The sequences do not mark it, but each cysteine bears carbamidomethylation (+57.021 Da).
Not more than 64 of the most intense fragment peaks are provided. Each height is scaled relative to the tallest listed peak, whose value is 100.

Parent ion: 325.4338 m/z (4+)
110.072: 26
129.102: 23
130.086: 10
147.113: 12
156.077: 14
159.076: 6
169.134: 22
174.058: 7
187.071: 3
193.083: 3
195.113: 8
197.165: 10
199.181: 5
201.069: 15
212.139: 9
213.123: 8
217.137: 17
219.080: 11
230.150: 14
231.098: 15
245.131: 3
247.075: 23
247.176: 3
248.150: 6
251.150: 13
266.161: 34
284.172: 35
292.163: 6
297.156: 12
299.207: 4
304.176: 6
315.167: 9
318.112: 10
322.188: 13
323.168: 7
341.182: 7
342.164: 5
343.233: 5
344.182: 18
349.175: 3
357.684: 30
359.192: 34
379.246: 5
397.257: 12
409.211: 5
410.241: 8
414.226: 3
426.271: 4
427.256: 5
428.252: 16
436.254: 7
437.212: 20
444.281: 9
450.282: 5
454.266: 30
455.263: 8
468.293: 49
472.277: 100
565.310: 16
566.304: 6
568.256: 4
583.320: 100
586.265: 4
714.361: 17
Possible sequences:
1. KTELIMDAIHK (confidence 0.99)
Modified residues: none | Precursor error: -0.2 ppm | Explained intensity: 80% | Cleavages seen: 9 of 10 | Protein match: Proline-serine-threonine phosphatase-interacting protein 2 (PSTPIP2, Q9H939) | Residues: 118-128 | Order not shown by the fragments: K1-T2
Identified fragments:
110.072: 26 <immonium H>
129.102: 23 <y1-H2O>
130.086: 10 <y1-NH3>
147.113: 12 <y1>
156.077: 14 <none>
159.076: 6 <internal DA-CO>
169.134: 22 <none>
174.058: 7 <none>
187.071: 3 <internal DA>
193.083: 3 <none>
195.113: 8 <y5+++>
197.165: 10 <none>
199.181: 5 <none>
201.069: 15 <none>
212.139: 9 <b2-H2O>
213.123: 8 <b2-NH3>
217.137: 17 <internal IM-CO>
219.080: 11 <internal MD-CO>
230.150: 14 <b2>
231.098: 15 <internal TE>
245.131: 3 <internal IM>
247.075: 23 <internal MD>
247.176: 3 <none>
248.150: 6 <none>
251.150: 13 <internal IH>
266.161: 34 <y2-H2O>
284.172: 35 <y2>
292.163: 6 <y5++>
297.156: 12 <none>
299.207: 4 <none>
304.176: 6 <none>
315.167: 9 <none>
318.112: 10 <internal MDA>
322.188: 13 <internal AIH>
323.168: 7 <none>
341.182: 7 <b3-H2O>
342.164: 5 <b3-NH3>
343.233: 5 <none>
344.182: 18 <internal TEL>
349.175: 3 <y6-NH3++>
357.684: 30 <y6++>
359.192: 34 <b3>
379.246: 5 <y3-H2O>
397.257: 12 <y3>
409.211: 5 <none>
410.241: 8 <none>
414.226: 3 <y7++>
426.271: 4 <none>
427.256: 5 <none>
428.252: 16 <none>
436.254: 7 <none>
437.212: 20 <internal DAIH>
444.281: 9 <a4>
450.282: 5 <y4-H2O>
454.266: 30 <b4-H2O>
455.263: 8 <none>
468.293: 49 <y4>
472.277: 100 <b4>
565.310: 16 <y5-H2O>
566.304: 6 <none>
568.256: 4 <none>
583.320: 100 <y5>
586.265: 4 <none>
714.361: 17 <y6>

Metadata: This one is from Homo sapiens. Cleavage enzyme: trypsin. Fragmentation technique: HCD.